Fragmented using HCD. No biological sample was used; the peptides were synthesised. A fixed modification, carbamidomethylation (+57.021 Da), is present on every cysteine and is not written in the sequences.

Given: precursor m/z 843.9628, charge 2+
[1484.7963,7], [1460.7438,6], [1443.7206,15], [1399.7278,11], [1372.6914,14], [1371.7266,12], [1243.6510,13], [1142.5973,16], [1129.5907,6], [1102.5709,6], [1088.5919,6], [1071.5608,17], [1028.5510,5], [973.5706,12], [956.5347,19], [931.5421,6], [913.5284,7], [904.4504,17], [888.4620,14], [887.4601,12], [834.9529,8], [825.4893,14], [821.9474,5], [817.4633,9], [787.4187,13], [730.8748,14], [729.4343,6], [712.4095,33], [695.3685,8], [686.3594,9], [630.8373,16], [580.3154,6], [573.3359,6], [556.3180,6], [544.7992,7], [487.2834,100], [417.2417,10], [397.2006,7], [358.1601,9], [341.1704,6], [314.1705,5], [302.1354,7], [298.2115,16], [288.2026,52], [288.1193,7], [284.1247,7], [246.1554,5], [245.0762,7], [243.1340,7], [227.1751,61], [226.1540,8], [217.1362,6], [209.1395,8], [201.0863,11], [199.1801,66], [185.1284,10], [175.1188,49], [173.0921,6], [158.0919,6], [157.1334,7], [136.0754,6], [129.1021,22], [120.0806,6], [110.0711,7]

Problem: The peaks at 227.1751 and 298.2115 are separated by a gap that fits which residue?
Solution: With a residue mass of 71.0371, alanine (A) matches the gap of 71.0364.

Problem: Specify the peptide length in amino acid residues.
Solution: A total of 15 residues.

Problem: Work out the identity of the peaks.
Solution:
- 157.1334: int LA-CO
- 158.0919: y1-NH3
- 173.0921: int TA
- 175.1188: y1
- 185.1284: int LA
- 199.1801: a2
- 201.0863: int AE
- 227.1751: b2
- 243.1340: int EL
- 284.1247: int AET-H2O
- 288.1193: int TAD
- 288.2026: y2
- 298.2115: b3
- 302.1354: int AET
- 314.1705: int LAE
- 417.2417: y3
- 487.2834: y8++
- 544.7992: y9++
- 556.3180: y4-NH3
- 573.3359: y4
- 580.3154: y10++
- 630.8373: y11++
- 686.3594: y12-H2O++
- 695.3685: y12++
- 712.4095: y6-NH3
- 729.4343: y6
- 730.8748: y13++
- 787.4187: y14++
- 825.4893: y7-NH3
- 834.9529: precursor-H2O++
- 956.5347: y8-NH3
- 973.5706: y8
- 1071.5608: y9-NH3
- 1088.5919: y9
- 1142.5973: y10-NH3
- 1243.6510: y11-NH3
- 1371.7266: y12-H2O
- 1372.6914: y12-NH3
- 1399.7278: b13
- 1443.7206: y13-NH3
- 1460.7438: y13

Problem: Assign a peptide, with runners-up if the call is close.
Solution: LLAETADMIGVRELR
Estimated probability: 99%

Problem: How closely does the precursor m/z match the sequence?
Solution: Calculated m/z 843.9640 implies an error of -1.4 ppm.

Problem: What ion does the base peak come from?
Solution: m/z 487.2834 is due to y8++, that is, the last 8 residues (MIGVRELR), charge 2+.

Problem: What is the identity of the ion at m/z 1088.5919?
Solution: The ion observed at m/z 1088.5919 is y9. It represents the last 9 residues (DMIGVRELR), charge 1+.

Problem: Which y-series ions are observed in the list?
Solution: y1, y2, y3, y4, y6, y8, y9, y10, y11, y12, y13 and y14.